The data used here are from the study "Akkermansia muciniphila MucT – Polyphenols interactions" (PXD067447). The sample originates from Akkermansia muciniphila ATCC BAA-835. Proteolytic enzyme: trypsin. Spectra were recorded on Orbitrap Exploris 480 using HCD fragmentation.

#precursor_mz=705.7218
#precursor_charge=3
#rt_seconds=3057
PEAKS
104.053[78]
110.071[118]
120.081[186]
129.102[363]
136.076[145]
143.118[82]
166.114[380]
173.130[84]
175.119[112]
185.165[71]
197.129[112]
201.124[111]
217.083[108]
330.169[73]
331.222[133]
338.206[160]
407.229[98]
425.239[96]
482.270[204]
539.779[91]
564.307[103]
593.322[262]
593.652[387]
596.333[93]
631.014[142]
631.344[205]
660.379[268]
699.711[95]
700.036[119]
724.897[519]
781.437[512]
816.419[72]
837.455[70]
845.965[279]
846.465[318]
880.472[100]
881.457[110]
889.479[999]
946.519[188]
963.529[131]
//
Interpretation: [Gln->pyro-Glu]-QIISEIEKLDLYLGADRR [almost certain, 99%]
Modifications: cyclisation to pyroglutamate on the N-terminus; Share of listed intensity explained: 84%; Protein: DNA polymerase III, delta subunit (Amuc_0811, B2UQA9); Location: 210-227; Protein's organism: Akkermansia muciniphila; Neutral mass: 2114.144 Da
Fragment ions: 889.479 y(15)++ | 724.897 y(12)++ | 781.437 y(13)++ | 593.652 y(15)+++ M+1 | 166.114 y(2)++ | 846.465 y(14)++ M+1 | 845.965 y(14)++ | 660.379 y(11)++ | 593.322 y(15)+++ | 631.344 y(16)+++ M+1 | 482.270 y(8)++ | 946.519 y(8)-NH3 | 338.206 b(3) | 136.076 Imm-Y | 631.014 y(16)+++ | 331.222 y(2) | 963.529 y(8) | 700.036 p-NH3+++ | 197.129 a(2) | 175.119 y(1) | 201.124 int IS | 217.083 int SE | 880.472 y(15)-H2O++ | 407.229 b(4)-H2O | 425.239 b(4) | 699.711 p-H2O+++ | 596.333 y(10)++ | 539.779 y(9)++ | 173.130 int IS-CO | 837.455 y(14)-NH3++